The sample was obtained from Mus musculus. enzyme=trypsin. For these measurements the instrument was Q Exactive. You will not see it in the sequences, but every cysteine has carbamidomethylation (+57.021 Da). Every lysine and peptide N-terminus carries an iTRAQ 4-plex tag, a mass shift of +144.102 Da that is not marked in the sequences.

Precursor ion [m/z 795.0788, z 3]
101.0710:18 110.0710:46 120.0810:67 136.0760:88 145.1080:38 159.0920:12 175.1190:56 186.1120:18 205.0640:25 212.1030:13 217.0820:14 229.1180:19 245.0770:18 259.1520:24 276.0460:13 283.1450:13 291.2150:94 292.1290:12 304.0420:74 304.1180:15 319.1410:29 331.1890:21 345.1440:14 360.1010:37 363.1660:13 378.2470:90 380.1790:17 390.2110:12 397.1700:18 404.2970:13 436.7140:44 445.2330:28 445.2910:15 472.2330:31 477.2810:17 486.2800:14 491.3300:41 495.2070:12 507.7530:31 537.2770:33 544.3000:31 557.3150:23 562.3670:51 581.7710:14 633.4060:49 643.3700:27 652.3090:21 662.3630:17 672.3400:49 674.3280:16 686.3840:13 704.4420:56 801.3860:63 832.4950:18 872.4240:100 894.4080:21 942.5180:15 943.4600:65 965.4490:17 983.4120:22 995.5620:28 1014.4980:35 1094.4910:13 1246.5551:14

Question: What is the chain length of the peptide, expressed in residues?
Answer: Length: 21 residues.

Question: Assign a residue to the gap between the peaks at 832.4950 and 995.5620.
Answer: The difference is 163.0670, which corresponds to tyrosine (Y), residue mass 163.0633.

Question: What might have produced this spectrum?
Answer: NINADEAAAM(+15.99)GAVYQAAALSK
Match confidence: firm, 99%

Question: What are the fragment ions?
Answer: {"b7": 872.4240, "y1": 291.2150, "y2": 378.2470, "Imm-Y": 136.0760, "b8": 943.4600, "b6": 801.3860, "y6": 704.4420, "y4": 562.3670, "b5": 672.3400, "y5": 633.4060, "y3": 491.3300, "tag ion": 145.1080, "b9": 1014.4980, "y8": 995.5620, "int. M(+15.99)G": 205.0640, "b1": 259.1520, "b4": 557.3150, "int. DE": 245.0770, "y7": 832.4950, "Imm-Q": 101.0710, "b3": 486.2800, "int. DE-CO": 217.0820, "int. YQA": 363.1660, "int. YQ": 292.1290}